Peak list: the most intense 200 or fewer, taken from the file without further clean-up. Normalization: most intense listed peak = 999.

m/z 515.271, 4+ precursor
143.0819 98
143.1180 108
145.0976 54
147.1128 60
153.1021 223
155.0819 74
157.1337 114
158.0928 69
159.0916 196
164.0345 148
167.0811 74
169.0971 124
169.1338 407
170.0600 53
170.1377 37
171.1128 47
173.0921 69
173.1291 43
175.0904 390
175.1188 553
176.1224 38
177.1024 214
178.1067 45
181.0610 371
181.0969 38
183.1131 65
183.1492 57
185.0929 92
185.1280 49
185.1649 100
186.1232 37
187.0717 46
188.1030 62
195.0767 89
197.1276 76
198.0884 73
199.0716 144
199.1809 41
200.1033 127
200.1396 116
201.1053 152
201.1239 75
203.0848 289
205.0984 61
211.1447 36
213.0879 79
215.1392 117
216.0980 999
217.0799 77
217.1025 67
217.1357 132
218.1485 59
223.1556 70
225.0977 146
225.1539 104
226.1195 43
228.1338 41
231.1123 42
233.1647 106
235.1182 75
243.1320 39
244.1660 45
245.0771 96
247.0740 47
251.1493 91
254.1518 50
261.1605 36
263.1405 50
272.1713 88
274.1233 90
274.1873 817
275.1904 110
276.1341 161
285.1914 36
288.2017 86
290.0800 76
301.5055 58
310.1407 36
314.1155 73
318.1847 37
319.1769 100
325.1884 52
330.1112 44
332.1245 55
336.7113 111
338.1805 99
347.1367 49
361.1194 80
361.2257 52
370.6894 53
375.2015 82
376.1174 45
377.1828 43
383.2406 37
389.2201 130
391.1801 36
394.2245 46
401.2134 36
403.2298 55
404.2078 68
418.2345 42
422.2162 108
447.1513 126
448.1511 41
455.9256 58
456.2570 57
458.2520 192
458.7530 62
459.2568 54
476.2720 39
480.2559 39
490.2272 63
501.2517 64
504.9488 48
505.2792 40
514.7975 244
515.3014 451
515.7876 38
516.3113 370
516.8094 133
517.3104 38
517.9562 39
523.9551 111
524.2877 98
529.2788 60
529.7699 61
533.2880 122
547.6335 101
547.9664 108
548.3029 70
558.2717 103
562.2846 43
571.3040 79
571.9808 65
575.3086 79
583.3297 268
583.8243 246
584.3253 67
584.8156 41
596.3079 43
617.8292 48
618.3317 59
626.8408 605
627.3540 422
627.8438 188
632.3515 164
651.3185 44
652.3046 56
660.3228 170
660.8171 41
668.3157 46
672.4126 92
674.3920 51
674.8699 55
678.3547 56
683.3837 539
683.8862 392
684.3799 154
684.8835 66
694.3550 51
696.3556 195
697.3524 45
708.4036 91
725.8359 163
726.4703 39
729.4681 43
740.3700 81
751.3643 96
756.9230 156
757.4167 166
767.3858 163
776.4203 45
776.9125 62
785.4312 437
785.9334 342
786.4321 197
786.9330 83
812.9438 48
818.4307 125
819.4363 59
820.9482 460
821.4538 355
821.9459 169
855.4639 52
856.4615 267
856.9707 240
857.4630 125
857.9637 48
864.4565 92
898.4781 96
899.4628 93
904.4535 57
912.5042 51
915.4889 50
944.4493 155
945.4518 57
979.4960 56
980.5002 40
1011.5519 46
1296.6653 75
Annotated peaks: y1 +R = 175.12, y2 +V = 274.19, y3 +E = 403.23, y5 +RI = 672.41, y5++ = 336.71, y6++ +D = 394.22, y8++ +AG = 458.25, y10++ +HL = 583.33, y10+++ = 389.22, y11++ +S = 626.84, y11+++ = 418.23, y12++ +L = 683.38, y12+++ = 455.93, y13++ +F = 756.92, y13+++ = 504.95, y14++ +G = 785.43, y14+++ = 523.96, y15++ +A = 820.95, y15+++ = 547.63, y16++ +A = 856.46, b2 +SQ = 216.10, b3 +M = 347.14, y1-NH3 = 158.09, y8-NH3 = 898.48, y9-NH3 = 1011.55, y11-NH3++ = 618.33, y12-NH3++ = 674.87, y14-H2O++ = 776.42, y14-NH3++ = 776.91, b2-H2O = 198.09, b2-NH3 = 199.07, b3-NH3 = 330.11, a2 = 188.10, int. AA = 143.08, int. LA-CO = 157.13, int. LS-CO = 173.13, int. MA-CO = 175.09, int. GF-CO = 177.10, int. LS-H2O = 183.11, int. LA = 185.13, int. AAG = 200.10, int. LS = 201.12, int. MA = 203.08, int. GF = 205.10, int. IE-CO = 215.14, int. HL-CO = 223.16, int. SH = 225.10, int. FL-CO = 233.16, int. IE = 243.13, int. HL = 251.15, int. FL = 261.16, int. MAA = 274.12, int. AGF = 276.13, int. LSH = 338.18, y1 iso1 = 176.12, int. GF-CO iso1 = 178.11, b2 iso1 = 217.10, y2 iso1 = 275.19, y12+++ iso1 = 456.26, y8++ iso1 = 458.75, y8++ iso2 = 459.26, y13+++ iso1 = 505.28, y14+++ iso1 = 524.29, y15+++ iso1 = 547.97, y15+++ iso2 = 548.30, y12++ iso1 = 683.89, y14++ iso1 = 785.93, y14++ iso2 = 786.43, y14++ iso3 = 786.93, y15++ iso1 = 821.45, y16++ iso1 = 856.97
Peptide call: SQMAAGFLSHLAGDRIEVR
Certainty: very strong, 99%
Modifications: none; Chemical formula: C88H144N28O27S; Calculated mass: 2057.0476 Da; Backbone bonds with an ion: 14 of 18; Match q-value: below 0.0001; Order not shown by the fragments: S1-Q2, H10-L11, A12-G13, R15-I16

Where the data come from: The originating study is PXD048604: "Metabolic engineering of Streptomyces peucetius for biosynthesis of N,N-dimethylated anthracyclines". Sample origin: Streptomyces peucetius subsp. caesius. The protease here was trypsin. The fragmentation method was HCD, and the measurements were made on Q Exactive HF.